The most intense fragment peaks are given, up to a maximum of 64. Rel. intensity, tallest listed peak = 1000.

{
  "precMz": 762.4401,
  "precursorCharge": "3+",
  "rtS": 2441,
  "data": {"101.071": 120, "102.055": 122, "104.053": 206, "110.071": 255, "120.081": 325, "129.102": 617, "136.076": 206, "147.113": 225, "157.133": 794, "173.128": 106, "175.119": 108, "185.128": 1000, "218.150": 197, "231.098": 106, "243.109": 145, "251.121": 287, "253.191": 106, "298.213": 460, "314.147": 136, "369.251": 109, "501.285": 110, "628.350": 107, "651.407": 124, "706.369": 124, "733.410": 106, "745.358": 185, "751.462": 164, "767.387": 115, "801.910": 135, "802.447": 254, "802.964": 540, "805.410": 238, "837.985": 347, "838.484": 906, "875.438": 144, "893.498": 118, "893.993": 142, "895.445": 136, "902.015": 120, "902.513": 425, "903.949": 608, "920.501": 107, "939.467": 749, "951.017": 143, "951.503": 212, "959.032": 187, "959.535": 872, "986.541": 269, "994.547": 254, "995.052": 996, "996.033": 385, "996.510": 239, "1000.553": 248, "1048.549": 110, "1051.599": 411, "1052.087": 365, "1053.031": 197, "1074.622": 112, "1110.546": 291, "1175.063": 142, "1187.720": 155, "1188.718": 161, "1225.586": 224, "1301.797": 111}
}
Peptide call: ALLANQACSLILNGRITTTLAK
Confidence: highly likely
Alternative assignments: nothing close
Modified residues: none; Molecular formula: C99H177N29O30S; Monoisotopic mass: 2284.2937 Da; Explained intensity: 30%; Cleavages seen: 9 of 21; Taxon: Akkermansia muciniphila; Observed mass: 2284.298 Da
What each peak is: 185.13: b2; 157.13: a2; 129.10: y1-H2O; 298.21: b3; 837.99: y16++; 994.55: y19++; 147.11: y1; 218.15: y2; 959.03: y18++; 1188.72: y11 13C; 1187.72: y11; 893.99: y17-NH3++ 13C; 314.15: internal ANQ; 902.02: y17++; 101.07: Imm-Q; 893.50: y17-NH3++; 767.39: b8-H2O; 1074.62: y10; 369.25: b4

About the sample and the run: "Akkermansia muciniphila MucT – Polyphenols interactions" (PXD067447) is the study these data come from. Taxon: Akkermansia muciniphila ATCC BAA-835. Conditions of this sample: strain: MucT (ATCC BAA-835); material: cells; medium: basal medium; treatment: vehicle control; time: 21 h. Protease for the digest: trypsin. Tandem mass spectra were obtained on Orbitrap Exploris 480 by means of HCD fragmentation.